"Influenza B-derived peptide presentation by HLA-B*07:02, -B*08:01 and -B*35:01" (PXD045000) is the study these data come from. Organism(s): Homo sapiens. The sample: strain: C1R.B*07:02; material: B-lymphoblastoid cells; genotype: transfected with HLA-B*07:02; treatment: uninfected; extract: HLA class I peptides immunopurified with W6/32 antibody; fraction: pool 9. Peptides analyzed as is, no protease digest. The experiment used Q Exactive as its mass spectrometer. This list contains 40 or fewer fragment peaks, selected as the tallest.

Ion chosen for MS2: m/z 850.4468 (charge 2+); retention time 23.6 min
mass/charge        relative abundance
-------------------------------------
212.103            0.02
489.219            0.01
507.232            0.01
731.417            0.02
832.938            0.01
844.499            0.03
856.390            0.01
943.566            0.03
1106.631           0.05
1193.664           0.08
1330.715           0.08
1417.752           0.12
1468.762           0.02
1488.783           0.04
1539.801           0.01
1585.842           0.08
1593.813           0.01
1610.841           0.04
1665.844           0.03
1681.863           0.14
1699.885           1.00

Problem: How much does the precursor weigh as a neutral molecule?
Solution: It comes to 1698.879 Da, via (m/z − 1.00728) × 2.

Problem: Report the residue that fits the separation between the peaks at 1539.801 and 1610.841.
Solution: The gap equals 71.040 and corresponds to alanine (A), which has a residue mass of 71.037.

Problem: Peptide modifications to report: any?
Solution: Negative.

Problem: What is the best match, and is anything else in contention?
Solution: NPASHSYVLNKTRAAA
Posterior probability: 99%

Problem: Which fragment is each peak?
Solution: 212.103 b2, 489.219 b5-H2O, 507.232 b5, 731.417 y7, 844.499 y8, 856.390 b8, 943.566 y9, 1106.631 y10, 1193.664 y11, 1330.715 y12, 1417.752 y13, 1468.762 b13, 1488.783 y14, 1539.801 b14, 1585.842 y15, 1593.813 b15-NH3, 1610.841 b15, 1699.885 precursor